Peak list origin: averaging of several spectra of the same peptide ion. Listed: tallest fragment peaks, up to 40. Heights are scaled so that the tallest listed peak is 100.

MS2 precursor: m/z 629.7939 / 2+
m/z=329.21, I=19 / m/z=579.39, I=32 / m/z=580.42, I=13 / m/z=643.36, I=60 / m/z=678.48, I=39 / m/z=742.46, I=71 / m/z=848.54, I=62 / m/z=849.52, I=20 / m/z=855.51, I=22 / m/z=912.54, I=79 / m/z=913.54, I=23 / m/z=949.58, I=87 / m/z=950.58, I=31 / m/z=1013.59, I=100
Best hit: NMTGLVEM[+15.9949]YGK
Conf.: 99%
Modifications: oxidation on M8
Monoisotopic mass: 1257.5733 Da
Bonds covered: 5 of 10
Source protein: Sucrose synthase 1 (SH-1, P04712)
Taxon: Zea mays
Order not shown by the fragments: N1-M2, E7-K11
Ion assignments: {"b3-H2O": 329.21, "y5": 643.36, "y6": 742.46, "y7": 855.51, "y8": 912.54, "y8 13C": 913.54, "y9": 1013.59}

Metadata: Organism(s): Zea mays. The spectra were recorded with HCD fragmentation. Fragment masses are of low resolution, good to about 0.5 m/z.